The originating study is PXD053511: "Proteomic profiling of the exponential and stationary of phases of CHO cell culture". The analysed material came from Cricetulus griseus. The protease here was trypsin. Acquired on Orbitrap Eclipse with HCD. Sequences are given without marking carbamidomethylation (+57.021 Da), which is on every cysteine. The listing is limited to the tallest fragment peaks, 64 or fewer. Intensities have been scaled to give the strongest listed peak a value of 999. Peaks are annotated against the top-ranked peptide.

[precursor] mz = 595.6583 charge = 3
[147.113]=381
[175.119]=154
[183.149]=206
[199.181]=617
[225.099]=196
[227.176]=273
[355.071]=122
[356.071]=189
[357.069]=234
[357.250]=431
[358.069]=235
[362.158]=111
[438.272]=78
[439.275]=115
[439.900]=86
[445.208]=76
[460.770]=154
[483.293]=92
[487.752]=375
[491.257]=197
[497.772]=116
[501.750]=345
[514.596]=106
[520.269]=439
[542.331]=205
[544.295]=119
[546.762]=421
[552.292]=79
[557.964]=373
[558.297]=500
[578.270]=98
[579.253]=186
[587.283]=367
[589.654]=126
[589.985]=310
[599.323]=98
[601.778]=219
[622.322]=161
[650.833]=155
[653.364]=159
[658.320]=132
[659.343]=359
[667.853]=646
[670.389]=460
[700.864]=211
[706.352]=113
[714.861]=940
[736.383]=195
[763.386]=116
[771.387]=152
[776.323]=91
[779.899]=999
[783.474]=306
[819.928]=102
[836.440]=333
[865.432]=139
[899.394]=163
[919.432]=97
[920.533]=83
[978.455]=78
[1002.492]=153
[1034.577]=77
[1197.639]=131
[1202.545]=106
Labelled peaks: y1+ = 147.113; a2+ = 199.181; SH internal = 225.099; b2+ = 227.176; y3+ = 357.250; SHH internal = 362.158; y8++ = 460.770; y12+++ = 491.257; b8++ = 501.750; y13+++ = 520.269; y5+ = 542.331; y14+++ = 557.964; b9++ = 558.297; precursor-H2O+++ = 589.654; precursor-NH3+++ = 589.985; y10++ = 599.323; b10++ = 622.322; b11++ = 650.833; y6-NH3+ = 653.364; y11-NH3++ = 659.343; y11++ = 667.853; y6+ = 670.389; b12-NH3++ = 706.352; b12++ = 714.861; y12++ = 736.383; b13++ = 763.386; y13-NH3++ = 771.387; y13++ = 779.899; y7+ = 783.474; b14++ = 819.928; y14++ = 836.440; b7+ = 865.432; y8+ = 920.533; b8+ = 1002.492; y9+ = 1034.577; y10+ = 1197.639
Shortlist:
1) ILSHHYNHLQGQPIK 0.99
Modifications: none; Molecular formula: C81H125N25O21; Theoretical neutral mass: 1783.9482 Da; Mass error: +2.7 ppm; Intensity explained: 70%; Bonds covered: 14 of 14; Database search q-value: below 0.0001; Protein: Myb-binding protein 1A isoform X3 (Mybbp1a, A0A9J7GDD4); Species: Cricetulus griseus; Precursor neutral mass: 1783.953 Da